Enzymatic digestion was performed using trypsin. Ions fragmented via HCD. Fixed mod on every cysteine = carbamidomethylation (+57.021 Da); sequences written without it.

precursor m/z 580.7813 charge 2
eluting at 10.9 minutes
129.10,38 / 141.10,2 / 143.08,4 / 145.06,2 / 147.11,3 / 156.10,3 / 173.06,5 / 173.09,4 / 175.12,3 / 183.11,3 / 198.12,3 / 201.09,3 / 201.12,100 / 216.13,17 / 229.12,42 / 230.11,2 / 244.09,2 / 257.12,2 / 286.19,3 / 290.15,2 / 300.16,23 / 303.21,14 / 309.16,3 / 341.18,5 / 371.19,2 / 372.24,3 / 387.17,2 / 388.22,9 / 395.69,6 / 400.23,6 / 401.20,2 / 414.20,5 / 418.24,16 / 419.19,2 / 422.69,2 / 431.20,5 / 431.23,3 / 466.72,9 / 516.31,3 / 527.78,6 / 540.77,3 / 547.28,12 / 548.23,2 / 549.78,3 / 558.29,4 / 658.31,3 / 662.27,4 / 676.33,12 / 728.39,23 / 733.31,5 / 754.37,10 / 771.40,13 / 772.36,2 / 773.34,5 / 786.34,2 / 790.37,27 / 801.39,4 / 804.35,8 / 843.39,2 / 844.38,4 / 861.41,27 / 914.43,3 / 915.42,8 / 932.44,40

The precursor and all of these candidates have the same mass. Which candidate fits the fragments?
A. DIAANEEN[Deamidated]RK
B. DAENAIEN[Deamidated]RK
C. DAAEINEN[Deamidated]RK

Best fit: A
b and y ions with a match: 14 for A, 4 for B and 4 for C.

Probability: 0.99
Peak identities: y1-H2O = 129.10, internal AA = 143.08, y1 = 147.11, a2 = 201.12, b2 = 229.12, internal NE = 244.09, internal AAN = 257.12, y2-NH3 = 286.19, b3 = 300.16, y2 = 303.21, b4 = 371.19, y6-NH3²⁺ = 387.17, y6²⁺ = 395.69, y3-H2O = 400.23, y3 = 418.24, y7-NH3²⁺ = 422.69, y7²⁺ = 431.20, y8²⁺ = 466.72, y4 = 547.28, y5-H2O = 658.31, y5 = 676.33, y6-H2O = 772.36, y6-NH3 = 773.34, y6 = 790.37, y7-H2O = 843.39, y7-NH3 = 844.38, y7 = 861.41, y8-H2O = 914.43, y8-NH3 = 915.42, y8 = 932.44